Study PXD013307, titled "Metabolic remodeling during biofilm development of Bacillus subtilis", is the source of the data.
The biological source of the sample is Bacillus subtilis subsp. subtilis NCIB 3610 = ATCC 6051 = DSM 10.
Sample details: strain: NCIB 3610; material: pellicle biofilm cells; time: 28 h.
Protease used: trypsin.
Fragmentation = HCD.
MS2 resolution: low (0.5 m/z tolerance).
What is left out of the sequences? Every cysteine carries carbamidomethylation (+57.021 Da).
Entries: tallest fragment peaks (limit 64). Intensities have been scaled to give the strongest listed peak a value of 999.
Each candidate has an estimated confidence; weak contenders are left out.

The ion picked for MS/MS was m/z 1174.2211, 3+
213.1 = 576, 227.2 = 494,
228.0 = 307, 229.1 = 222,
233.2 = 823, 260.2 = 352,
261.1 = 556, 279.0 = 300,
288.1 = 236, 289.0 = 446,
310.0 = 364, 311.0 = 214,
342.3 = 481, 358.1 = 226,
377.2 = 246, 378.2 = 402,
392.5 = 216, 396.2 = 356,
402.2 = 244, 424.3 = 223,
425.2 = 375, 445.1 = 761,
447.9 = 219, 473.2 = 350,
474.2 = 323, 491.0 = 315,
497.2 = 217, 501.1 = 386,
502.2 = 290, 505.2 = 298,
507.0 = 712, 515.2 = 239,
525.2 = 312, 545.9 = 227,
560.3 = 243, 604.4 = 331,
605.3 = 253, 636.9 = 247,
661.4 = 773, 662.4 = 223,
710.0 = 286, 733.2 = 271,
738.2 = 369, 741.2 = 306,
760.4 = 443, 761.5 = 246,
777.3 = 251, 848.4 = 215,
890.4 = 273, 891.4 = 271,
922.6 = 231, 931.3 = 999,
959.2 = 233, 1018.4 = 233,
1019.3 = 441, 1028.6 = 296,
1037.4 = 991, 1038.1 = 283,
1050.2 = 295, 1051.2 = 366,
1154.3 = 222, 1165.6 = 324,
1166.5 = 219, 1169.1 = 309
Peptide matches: {"LLDYVEDSDLADVPDPYYTGNFEEVCQLIK": "99%"}
Molecular formula: C158H234N34O55S
Calculated mass: 3519.6279 Da
Bonds covered: 12 of 29
Assigned peaks:
m/z 931.3: y15++
m/z 1037.4: y17++
m/z 661.4: y5
m/z 227.2: b2
m/z 342.3: b3
m/z 760.4: y6
m/z 260.2: y2
m/z 604.4: b5
m/z 1165.6: y9
m/z 505.2: b4
m/z 761.5: y6 13C
m/z 1018.4: y8
m/z 662.4: y5 13C
m/z 1166.5: y9 13C
m/z 848.4: b7